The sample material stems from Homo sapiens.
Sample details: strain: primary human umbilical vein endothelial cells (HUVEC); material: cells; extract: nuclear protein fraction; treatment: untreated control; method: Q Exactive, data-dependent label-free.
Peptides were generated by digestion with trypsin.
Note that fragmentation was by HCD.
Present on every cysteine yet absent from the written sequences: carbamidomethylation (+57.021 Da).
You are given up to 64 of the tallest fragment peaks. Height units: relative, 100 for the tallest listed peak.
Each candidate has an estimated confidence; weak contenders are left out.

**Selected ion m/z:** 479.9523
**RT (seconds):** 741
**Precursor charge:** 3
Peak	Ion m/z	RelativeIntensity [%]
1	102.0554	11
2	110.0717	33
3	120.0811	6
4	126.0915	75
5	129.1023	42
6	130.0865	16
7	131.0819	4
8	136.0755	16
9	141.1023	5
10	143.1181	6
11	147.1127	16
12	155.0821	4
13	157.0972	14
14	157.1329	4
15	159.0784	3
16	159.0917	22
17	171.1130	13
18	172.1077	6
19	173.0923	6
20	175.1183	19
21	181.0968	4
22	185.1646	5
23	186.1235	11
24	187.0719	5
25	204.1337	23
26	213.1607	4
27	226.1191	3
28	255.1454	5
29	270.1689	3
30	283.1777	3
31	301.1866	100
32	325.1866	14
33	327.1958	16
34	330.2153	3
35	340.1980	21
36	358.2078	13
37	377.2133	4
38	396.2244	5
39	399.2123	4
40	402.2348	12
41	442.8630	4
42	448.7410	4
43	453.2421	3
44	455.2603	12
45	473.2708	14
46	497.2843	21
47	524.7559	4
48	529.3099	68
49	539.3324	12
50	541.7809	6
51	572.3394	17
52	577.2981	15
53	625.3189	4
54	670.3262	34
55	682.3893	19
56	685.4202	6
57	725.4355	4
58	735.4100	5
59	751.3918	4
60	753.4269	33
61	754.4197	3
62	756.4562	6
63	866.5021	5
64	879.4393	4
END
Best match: KGATPGK[+42.0106]ALVATPGK (prob. 60%); else [+42.0106]-KGATPGKALVATPGK (prob. 40%)
From protein: Nucleolin (NCL, P19338)
Protein's organism: Homo sapiens
Matched peaks (best match): 126.0915: immonium K(ac)-NH3, 129.1023: y1-H2O+, 130.0865: y1-NH3+, 143.1181: immonium K(ac), 147.1127: y1+, 186.1235: b2+, 204.1337: y2+, 283.1777: y3-H2O+, 301.1866: y3+, 325.1866: PGK[+42.0106] internal, 330.2153: a4+, 340.1980: b4-H2O+, 358.2078: b4+, 377.2133: b8++, 396.2244: PGK[+42.0106]A internal, 402.2348: y4+, 455.2603: b5+, 473.2708: y5+, 572.3394: y6+, 682.3893: b7+, 685.4202: y7+, 735.4100: b8-H2O+, 753.4269: b8+, 756.4562: y8+, 866.5021: b9+